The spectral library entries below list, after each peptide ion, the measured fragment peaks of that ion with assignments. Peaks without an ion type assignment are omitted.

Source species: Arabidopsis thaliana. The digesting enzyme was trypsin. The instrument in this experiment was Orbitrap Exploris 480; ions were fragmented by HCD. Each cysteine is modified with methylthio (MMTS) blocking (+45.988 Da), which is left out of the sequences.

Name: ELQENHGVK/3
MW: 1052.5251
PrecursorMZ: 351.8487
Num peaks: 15
129.1026 686 y1-H2O
130.0865 464 y1-NH3
147.1132 540 y1
215.1394 292 a2
225.1240 170 b2-H2O
246.1816 68 y2
277.6565 88 y5²⁺
303.2035 258 y3
333.1730 373 y6-H2O²⁺
342.1789 111 y6²⁺
397.2026 265 y7-H2O²⁺
397.6944 999 y7-NH3²⁺
440.2633 110 y4
554.3079 108 y5
683.3518 74 y6
Confidence: 99%

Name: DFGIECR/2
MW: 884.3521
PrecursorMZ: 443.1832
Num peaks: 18
120.0811 410 imm(F)
143.1181 64 GI-CO internal
158.0930 50 y1-NH3
171.1135 39 GI internal
175.1195 87 y1
235.1084 999 a2
245.0932 21 b2-H2O
263.1035 112 b2
300.1565 21 GIE internal
307.0904 47 y2-NH3
320.1245 56 b3
324.1167 198 y2
435.1501 20 y3-H2O
436.1336 27 y3-NH3
453.1596 168 y3
566.2438 97 y4
606.2394 25 y5-NH3
623.2656 926 y5
Confidence: 99%

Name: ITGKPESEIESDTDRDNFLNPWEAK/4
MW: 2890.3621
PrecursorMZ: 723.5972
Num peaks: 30
120.0811 243 imm(F)
129.1025 999 y1-H2O
147.1132 157 y1
186.1242 247 GK internal
187.1446 235 a2
215.1396 179 b2
218.1507 192 y2
227.1035 94 PE internal
256.1451 76 PW-CO internal
284.1407 116 PW internal
287.1716 77 TGK internal
347.1934 88 y3
413.1829 181 PWE internal
443.1782 113 PESE internal
630.3269 470 y5
744.3694 236 y6
803.3873 121 y13²⁺
824.4183 75 b8-H2O
831.3792 113 y21³⁺
842.4274 503 b8
860.9022 141 y14²⁺
904.4171 395 y15²⁺
944.4333 162 b17²⁺
955.5084 124 b9
959.9338 105 y16-H2O²⁺
968.9391 360 y16²⁺
1017.9684 81 b18²⁺
1025.4812 119 y17²⁺
1133.5186 93 y19²⁺
1246.5669 327 y21²⁺
Confidence: 99%

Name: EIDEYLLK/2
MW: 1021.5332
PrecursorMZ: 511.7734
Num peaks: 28
129.1025 229 y1-H2O
130.0866 287 y1-NH3
136.0760 232 imm(Y)
147.1132 565 y1
215.1396 884 a2
217.0825 113 DE-CO internal
225.1240 248 b2-H2O
242.1873 73 y2-H2O
243.1350 52 b2
245.0775 594 DE internal
249.1606 46 YL-CO internal
260.1976 632 y2
277.1554 106 YL internal
293.1137 62 EY internal
340.1508 216 b3-H2O
373.2816 290 y3
388.1880 45 EYL-H2O internal
390.1300 60 DEY-H2O internal
406.1992 71 EYL internal
408.1411 607 DEY internal
469.1937 185 b4-H2O
521.2253 294 IDEY internal
536.3456 413 y4
647.3778 145 y5-H2O
665.3889 261 y5
762.4071 83 y6-H2O
780.4155 999 y6
893.5028 44 y7
Confidence: 99%

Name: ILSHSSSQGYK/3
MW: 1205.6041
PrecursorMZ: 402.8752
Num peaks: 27
129.1025 287 y1-H2O
130.0866 210 y1-NH3
136.0761 411 imm(Y)
147.1133 254 y1
197.1043 129 SH-CO internal
199.1810 231 a2
207.0880 50 SH-H2O internal
225.0993 510 SH internal
310.1774 124 y2
312.1317 68 SHS internal
320.1732 102 LSH-H2O internal
338.1834 91 LSH internal
367.1996 107 y3
438.2059 248 y8-H2O²⁺
447.2112 562 y8²⁺
478.2303 66 y4-NH3
481.7200 213 y9-H2O²⁺
490.7267 487 y9²⁺
538.2639 127 y10-H2O²⁺
547.2700 273 y10²⁺
582.2887 88 y5
669.3232 263 y6
738.3461 92 y7-H2O
739.3342 75 y7-NH3
756.3550 999 y7
893.4177 83 y8
980.4471 76 y9
Confidence: 99%

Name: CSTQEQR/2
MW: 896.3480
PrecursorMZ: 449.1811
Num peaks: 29
122.0096 451 a1
161.0926 59 ST-CO internal
171.0769 56 ST-H2O internal
175.1195 265 y1
189.0878 50 ST internal
209.0419 498 a2
212.1035 84 TQ-H2O internal
219.0263 73 b2-H2O
230.1142 109 TQ internal
237.0369 189 b2
271.6385 99 y4-H2O²⁺
280.6440 79 y4²⁺
286.1518 93 y2-NH3
303.1783 489 y2
320.0740 90 b3-H2O
322.1624 76 y5-H2O²⁺
322.6534 57 y5-NH3²⁺
331.1678 95 y5²⁺
365.6787 58 y6-H2O²⁺
414.2104 83 y3-H2O
432.2212 716 y3
542.2700 74 y4-H2O
543.2532 348 y4-NH3
560.2800 809 y4
643.3168 53 y5-H2O
644.3030 55 y5-NH3
661.3279 999 y5
730.3494 60 y6-H2O
748.3603 417 y6
Confidence: 99%